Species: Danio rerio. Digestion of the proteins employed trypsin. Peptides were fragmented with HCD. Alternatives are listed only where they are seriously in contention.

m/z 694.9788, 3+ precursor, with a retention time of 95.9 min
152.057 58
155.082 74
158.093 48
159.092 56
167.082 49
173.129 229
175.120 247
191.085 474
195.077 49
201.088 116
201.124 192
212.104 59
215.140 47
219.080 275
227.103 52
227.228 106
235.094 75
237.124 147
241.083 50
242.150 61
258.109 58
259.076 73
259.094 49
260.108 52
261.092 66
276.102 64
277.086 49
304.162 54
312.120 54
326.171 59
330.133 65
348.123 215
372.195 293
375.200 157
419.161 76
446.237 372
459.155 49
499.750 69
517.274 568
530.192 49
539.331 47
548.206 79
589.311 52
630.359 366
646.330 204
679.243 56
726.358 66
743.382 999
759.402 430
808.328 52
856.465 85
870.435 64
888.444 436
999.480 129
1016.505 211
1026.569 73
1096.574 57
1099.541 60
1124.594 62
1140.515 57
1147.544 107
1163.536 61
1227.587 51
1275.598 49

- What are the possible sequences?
  SMEAEM[+15.9949]IQMQEELAAAER
Confidence in the match: 85%
Could also be: SMEAEMIQM[+15.9949]QEELAAAER (confidence 15%)

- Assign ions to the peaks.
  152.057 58 ?
155.082 74 ?
158.093 48 y1-NH3
159.092 56 ?
167.082 49 ?
173.129 229 ?
175.120 247 y1
191.085 474 a2
195.077 49 ?
201.088 116 int EA
201.124 192 ?
212.104 59 ?
215.140 47 ?
219.080 275 b2
227.103 52 ?
227.228 106 ?
235.094 75 ?
237.124 147 ?
241.083 50 int EE-H2O
242.150 61 int IQ
258.109 58 int QE
259.076 73 int EM[+15.9949]-H2O
259.094 49 int EE
260.108 52 int QM
261.092 66 int ME
276.102 64 ?
277.086 49 int EM[+15.9949]
304.162 54 y2
312.120 54 int EAE-H2O
326.171 59 ?
330.133 65 int EAE
348.123 215 b3
372.195 293 ?
375.200 157 y3
419.161 76 b4
446.237 372 y4
459.155 49 ?
499.750 69 y9-H2O²⁺
517.274 568 y5
530.192 49 b5-H2O
539.331 47 ?
548.206 79 b5
589.311 52 ?
630.359 366 y6
646.330 204 ?
679.243 56 ?
726.358 66 ?
743.382 999 ?
759.402 430 y7
808.328 52 b7
856.465 85 ?
870.435 64 y8-H2O
888.444 436 y8
999.480 129 y9-NH3
1016.505 211 y9
1026.569 73 ?
1096.574 57 ?
1099.541 60 ?
1124.594 62 ?
1140.515 57 ?
1147.544 107 y10
1163.536 61 ?
1227.587 51 ?
1275.598 49 y11

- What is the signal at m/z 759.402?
  The identity of the m/z 759.402 peak is y7: the last 7 residues (ELAAAER), charge 1+.

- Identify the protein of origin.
  Myosin-9 isoform X1 (myh9b, A0AC58J082), residues 1680 to 1697.